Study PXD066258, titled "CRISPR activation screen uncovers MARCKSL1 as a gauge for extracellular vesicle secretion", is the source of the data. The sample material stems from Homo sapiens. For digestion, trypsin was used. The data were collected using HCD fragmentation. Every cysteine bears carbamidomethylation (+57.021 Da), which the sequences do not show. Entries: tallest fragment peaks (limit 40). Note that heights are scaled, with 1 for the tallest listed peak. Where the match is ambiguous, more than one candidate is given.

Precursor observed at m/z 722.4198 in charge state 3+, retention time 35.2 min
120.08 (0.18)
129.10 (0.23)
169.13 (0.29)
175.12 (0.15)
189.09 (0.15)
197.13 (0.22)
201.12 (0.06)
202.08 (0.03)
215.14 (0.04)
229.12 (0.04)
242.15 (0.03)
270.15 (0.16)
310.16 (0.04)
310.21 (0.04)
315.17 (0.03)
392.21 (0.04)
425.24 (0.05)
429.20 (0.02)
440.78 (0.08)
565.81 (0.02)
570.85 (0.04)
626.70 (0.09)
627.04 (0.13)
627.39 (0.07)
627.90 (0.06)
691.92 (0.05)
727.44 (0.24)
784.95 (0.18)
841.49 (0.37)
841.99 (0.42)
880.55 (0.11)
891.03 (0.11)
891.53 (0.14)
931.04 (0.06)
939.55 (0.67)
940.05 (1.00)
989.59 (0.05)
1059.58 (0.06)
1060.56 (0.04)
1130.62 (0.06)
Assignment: TSVPVLDAELFIPPKINRR (99%)
Molecular formula: C99H165N27O27 | Calculated mass: 2164.2368 Da | Error: +0.3 ppm | Bond coverage: 10 of 18 | Observed mass: 2164.238 Da | Order taken from the database: T1-S2, E9-L10, F11-I12, P13-R18
What each peak is:
120.08 (0.18) imm. F
129.10 (0.23) ?
169.13 (0.29) internal VP-CO
175.12 (0.15) y1+
189.09 (0.15) b2+
197.13 (0.22) internal VP
201.12 (0.06) internal LD-CO
202.08 (0.03) ?
215.14 (0.04) ?
229.12 (0.04) internal LD
242.15 (0.03) ?
270.15 (0.16) b3-H2O+
310.16 (0.04) ?
310.21 (0.04) internal PVL
315.17 (0.03) ?
392.21 (0.04) ?
425.24 (0.05) internal PVLD
429.20 (0.02) internal LDAE
440.78 (0.08) y7++
565.81 (0.02) ?
570.85 (0.04) y9++
626.70 (0.09) y16+++
627.04 (0.13) y16+++ iso1
627.39 (0.07) ?
627.90 (0.06) ?
691.92 (0.05) y11++
727.44 (0.24) y12++
784.95 (0.18) y13++
841.49 (0.37) y14++
841.99 (0.42) y14++ iso1
880.55 (0.11) y7+
891.03 (0.11) y15++
891.53 (0.14) y15++ iso1
931.04 (0.06) y16-NH3++
939.55 (0.67) y16++
940.05 (1.00) y16++ iso1
989.59 (0.05) ?
1059.58 (0.06) ?
1060.56 (0.04) ?
1130.62 (0.06) ?